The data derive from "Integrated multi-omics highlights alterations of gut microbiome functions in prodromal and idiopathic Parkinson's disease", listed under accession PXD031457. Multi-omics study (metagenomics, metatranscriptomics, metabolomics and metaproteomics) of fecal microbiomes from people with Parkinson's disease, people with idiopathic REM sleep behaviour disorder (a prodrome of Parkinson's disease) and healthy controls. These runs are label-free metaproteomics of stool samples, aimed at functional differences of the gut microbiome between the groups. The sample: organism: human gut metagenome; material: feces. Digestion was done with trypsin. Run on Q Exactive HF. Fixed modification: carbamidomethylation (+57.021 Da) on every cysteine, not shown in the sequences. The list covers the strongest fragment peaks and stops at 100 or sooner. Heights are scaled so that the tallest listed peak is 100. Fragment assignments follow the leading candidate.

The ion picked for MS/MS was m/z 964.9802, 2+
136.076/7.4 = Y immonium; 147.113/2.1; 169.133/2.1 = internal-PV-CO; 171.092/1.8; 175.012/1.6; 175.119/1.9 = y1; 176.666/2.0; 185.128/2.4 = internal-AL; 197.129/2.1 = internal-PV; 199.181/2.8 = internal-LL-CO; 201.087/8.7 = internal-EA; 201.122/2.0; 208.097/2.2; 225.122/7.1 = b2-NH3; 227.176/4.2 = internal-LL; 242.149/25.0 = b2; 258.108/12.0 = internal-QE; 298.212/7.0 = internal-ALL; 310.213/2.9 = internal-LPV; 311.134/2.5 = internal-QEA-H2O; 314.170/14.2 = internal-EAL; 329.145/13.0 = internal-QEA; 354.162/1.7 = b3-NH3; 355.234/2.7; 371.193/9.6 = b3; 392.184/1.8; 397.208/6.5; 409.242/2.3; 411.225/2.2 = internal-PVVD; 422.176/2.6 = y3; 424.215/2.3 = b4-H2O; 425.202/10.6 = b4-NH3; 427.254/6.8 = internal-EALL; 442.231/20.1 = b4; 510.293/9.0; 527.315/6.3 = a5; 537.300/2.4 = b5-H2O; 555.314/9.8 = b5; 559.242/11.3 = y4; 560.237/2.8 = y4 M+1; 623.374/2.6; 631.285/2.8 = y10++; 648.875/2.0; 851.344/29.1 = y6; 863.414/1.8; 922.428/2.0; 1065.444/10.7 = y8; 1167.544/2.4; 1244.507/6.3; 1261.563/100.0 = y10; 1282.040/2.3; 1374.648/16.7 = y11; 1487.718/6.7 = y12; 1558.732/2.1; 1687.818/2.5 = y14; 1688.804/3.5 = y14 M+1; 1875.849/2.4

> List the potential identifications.
1. LQEALLPVVDYEHCSR 99%

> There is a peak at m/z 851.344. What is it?
The annotation at m/z 851.344 is y6, which stands for the last 6 residues (YEHCSR), charge 1+.

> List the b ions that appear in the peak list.
b2, b3, b4 and b5.

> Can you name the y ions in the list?
y1, y3, y4, y6, y8, y10, y11, y12 and y14.

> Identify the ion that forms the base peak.
The peak at m/z 1261.563 is assigned to y10, which represents the last 10 residues (PVVDYEHCSR), charge 1+.